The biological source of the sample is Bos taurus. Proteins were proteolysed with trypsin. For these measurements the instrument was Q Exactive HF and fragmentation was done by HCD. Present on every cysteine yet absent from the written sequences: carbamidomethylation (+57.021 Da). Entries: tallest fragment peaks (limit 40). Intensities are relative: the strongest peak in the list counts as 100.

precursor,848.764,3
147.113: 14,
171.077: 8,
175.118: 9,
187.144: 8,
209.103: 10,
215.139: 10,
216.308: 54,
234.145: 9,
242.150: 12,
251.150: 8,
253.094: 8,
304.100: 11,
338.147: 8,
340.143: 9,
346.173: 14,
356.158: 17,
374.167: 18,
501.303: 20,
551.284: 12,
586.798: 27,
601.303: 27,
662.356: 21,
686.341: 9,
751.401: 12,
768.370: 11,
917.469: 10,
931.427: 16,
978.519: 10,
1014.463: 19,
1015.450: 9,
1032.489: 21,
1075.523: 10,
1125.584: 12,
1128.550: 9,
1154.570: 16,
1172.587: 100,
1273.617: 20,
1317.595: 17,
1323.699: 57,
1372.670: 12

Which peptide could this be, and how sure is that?
AHMVTLDYTLQVPGTGQSGSPGLSK 99%

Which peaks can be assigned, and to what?
y1 147.11
TL-28 internal 187.14
b2 209.10
TL internal 215.14
y2 234.15
y5-18^2 242.15
y5^2 251.15
b3 340.14
y5 501.30
y13^2 586.80
b7 768.37
y10 917.47
b8 931.43
b9-18 1014.46
b9 1032.49
y12 1075.52
y13-18 1154.57
y13 1172.59
b11 1273.62
b12 1372.67
Probably mixed in: STGGAPTFNITVTMTAK (2+), giving b5 374.17, y5 551.28, y7 751.40, y12 1323.70